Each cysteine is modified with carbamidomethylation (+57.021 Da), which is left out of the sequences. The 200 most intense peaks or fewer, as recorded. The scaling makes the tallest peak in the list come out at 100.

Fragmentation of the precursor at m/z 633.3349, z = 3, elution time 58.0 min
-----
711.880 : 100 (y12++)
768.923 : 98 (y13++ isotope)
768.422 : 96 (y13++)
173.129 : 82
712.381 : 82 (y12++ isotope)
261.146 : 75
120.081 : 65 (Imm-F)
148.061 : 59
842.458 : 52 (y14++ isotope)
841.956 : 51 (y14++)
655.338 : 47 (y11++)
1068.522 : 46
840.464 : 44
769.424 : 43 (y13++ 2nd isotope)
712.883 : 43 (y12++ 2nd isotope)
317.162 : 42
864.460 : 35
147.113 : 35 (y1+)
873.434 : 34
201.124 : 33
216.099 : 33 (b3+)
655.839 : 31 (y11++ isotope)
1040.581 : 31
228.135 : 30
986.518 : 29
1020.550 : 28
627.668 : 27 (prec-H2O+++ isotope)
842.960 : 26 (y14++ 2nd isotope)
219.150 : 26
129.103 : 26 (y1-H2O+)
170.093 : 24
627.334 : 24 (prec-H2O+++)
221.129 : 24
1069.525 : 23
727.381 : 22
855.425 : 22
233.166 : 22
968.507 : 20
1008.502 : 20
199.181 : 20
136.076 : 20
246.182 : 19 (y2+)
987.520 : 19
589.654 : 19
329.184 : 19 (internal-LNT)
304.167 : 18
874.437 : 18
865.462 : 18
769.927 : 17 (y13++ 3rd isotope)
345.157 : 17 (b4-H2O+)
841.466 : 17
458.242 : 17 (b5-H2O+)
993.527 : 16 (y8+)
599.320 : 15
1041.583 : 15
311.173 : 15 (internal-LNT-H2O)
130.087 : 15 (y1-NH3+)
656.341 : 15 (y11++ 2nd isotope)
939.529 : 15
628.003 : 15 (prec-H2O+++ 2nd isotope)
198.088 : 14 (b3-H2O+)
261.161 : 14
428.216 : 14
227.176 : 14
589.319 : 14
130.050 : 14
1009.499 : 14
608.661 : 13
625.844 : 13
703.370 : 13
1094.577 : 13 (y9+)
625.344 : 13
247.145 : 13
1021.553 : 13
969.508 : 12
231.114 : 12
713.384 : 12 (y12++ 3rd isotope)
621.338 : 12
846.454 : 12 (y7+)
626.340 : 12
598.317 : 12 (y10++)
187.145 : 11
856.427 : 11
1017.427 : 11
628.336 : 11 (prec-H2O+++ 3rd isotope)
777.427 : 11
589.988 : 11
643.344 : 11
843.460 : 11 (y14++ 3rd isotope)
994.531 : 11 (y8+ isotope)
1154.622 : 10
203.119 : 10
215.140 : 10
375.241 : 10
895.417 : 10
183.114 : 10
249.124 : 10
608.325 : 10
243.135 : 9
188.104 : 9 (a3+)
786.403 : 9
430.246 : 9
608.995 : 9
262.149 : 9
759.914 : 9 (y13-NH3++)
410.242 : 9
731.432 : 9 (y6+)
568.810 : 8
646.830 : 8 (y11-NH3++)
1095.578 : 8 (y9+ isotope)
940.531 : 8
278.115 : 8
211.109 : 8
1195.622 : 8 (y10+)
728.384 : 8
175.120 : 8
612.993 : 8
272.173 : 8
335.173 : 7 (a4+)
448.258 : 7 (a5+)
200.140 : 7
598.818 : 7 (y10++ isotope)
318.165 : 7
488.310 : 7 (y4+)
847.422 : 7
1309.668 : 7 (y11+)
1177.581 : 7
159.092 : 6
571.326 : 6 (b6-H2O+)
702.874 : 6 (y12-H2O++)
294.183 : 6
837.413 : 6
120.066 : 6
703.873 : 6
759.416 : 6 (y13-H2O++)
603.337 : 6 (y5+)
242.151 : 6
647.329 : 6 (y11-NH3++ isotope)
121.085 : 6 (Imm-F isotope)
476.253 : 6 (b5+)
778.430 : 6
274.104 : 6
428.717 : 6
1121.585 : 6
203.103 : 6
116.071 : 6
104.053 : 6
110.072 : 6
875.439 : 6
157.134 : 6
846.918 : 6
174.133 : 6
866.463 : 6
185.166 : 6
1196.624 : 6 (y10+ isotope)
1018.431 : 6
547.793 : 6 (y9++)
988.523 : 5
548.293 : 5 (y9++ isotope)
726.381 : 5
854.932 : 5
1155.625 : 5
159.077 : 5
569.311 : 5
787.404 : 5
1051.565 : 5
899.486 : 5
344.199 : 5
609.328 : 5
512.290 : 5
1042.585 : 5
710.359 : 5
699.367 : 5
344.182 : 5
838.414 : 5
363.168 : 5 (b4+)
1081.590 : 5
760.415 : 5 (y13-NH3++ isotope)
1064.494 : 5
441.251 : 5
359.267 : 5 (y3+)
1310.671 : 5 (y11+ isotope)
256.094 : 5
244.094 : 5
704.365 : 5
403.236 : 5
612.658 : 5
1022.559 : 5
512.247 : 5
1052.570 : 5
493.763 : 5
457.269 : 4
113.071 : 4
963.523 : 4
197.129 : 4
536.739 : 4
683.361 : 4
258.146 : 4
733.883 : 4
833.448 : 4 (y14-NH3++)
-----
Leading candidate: GGTFLLNTTFDKDEIVK, secure
Monoisotopic mass: 1896.9833 Da
Share of listed intensity explained: 43%
Cleavages seen: 14 of 16
Observed mass: 1896.983 Da
Order not shown by the fragments: G1-T3

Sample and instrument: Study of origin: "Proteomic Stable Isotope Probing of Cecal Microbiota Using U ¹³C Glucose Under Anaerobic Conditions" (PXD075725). Proteins were digested with trypsin. The instrument in this experiment was Orbitrap Fusion Lumos; ions were fragmented by HCD.